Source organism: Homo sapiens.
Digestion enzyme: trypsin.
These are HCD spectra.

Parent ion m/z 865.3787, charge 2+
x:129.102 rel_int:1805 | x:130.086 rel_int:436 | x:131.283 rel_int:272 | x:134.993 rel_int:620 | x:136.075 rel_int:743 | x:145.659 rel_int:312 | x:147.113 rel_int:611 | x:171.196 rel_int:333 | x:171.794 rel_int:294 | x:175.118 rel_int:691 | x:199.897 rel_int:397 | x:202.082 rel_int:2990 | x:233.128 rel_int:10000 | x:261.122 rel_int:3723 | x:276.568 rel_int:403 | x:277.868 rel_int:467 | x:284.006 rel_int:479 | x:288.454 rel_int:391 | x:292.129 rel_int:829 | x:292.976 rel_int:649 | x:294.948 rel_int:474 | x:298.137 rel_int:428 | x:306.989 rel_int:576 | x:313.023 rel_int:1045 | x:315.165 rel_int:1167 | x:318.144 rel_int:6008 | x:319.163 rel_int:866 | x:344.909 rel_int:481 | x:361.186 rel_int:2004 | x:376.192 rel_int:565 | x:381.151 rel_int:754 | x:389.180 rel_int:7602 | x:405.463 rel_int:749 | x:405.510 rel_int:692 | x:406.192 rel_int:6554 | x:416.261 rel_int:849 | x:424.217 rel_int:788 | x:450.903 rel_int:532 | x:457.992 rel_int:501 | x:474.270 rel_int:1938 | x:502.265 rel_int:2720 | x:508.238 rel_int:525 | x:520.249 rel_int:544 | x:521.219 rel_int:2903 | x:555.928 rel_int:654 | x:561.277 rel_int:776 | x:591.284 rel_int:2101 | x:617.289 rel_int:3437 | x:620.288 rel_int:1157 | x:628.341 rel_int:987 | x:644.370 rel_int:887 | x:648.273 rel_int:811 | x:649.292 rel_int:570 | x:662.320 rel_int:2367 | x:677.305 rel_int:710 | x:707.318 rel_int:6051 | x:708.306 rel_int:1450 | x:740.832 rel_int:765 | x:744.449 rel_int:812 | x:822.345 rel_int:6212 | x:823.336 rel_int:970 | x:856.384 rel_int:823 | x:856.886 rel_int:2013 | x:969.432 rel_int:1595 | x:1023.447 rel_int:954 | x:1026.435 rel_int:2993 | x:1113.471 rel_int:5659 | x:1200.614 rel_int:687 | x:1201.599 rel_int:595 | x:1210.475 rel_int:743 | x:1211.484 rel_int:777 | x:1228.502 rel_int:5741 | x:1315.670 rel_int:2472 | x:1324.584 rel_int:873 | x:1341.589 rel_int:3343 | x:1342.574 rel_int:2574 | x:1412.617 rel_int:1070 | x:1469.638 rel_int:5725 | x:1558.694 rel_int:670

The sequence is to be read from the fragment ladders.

The precursor sits at m/z 865.3787 with charge 2+, so the neutral mass is 1728.743 Da.

Stepping through the y ions from the C-terminus, beginning from water plus a proton (19.018):
y1 147.113: +128.095 = K
y3 319.163: +172.050 = a gap consistent with D + G
y4 406.192: +87.029 = S
y5 521.219: +115.027 = D
y6 620.288: +99.069 = V
y7 707.318: +87.030 = S
y8 822.345: +115.027 = possibly D
y10 1026.435: +204.090 = a gap consistent with F + G
y11 1113.471: +87.036 = S
y12 1228.502: +115.031 = D
y13 1341.589: +113.087 = L/I
y14 1412.617: +71.028 = A
y15 1469.638: +57.021 = G
Remaining mass between the last y ion and MH+: 260.11 = a gap consistent with L/I + M(+15.99), or P + Y

The b series goes from the N-terminus, and its starting value is a proton (1.007):
b2 261.122: +260.115 = a gap consistent with L/I + M(+15.99), or P + Y
b3 318.144: +57.022 = G
b4 389.180: +71.036 = A
b5 502.265: +113.085 = L/I
b6 617.289: +115.024 = D
b(n) 1023.447: +406.158 = a gap, not read here
b(n) 1324.584: +301.137 = a gap, not read here

That gives [260.115 Da]GALDS[204.090 Da][115.027 Da]SVDS[172.050 Da]K; these steps do not settle the rest. L = Leu or Ile.

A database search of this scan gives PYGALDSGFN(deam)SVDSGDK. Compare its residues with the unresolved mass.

- PY: calculated 260.116, observed 260.115
- GF: calculated 204.090, observed 204.090
- N(deam): calculated 115.027, observed 115.027
- GD: calculated 172.048, observed 172.050
Whole peptide: calculated 1728.748 Da, measured 1728.743.

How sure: confident
Ion assignments: 147.11 (y1 +K) | 319.16 (y3 +GD) | 406.19 (y4 +S) | 521.22 (y5 +D) | 620.29 (y6 +V) | 707.32 (y7 +S) | 822.35 (y8 +N(deam)) | 1026.44 (y10 +GF) | 1113.47 (y11 +S) | 1228.50 (y12 +D) | 1341.59 (y13 +L) | 1412.62 (y14 +A) | 1469.64 (y15 +G) | 261.12 (b2 +PY) | 318.14 (b3 +G) | 389.18 (b4 +A) | 502.27 (b5 +L) | 617.29 (b6 +D) | 1023.45 (b10) | 1324.58 (b13 +SVD) | 129.10 (y1-H2O) | 130.09 (y1-NH3) | 1210.48 (y12-H2O) | 1211.48 (y12-NH3) | 233.13 (a2) | 361.19 (a4) | 474.27 (a5) | 856.38 (parent-H2O++) | 292.13 (internal YGA) | 136.08 (immonium Y)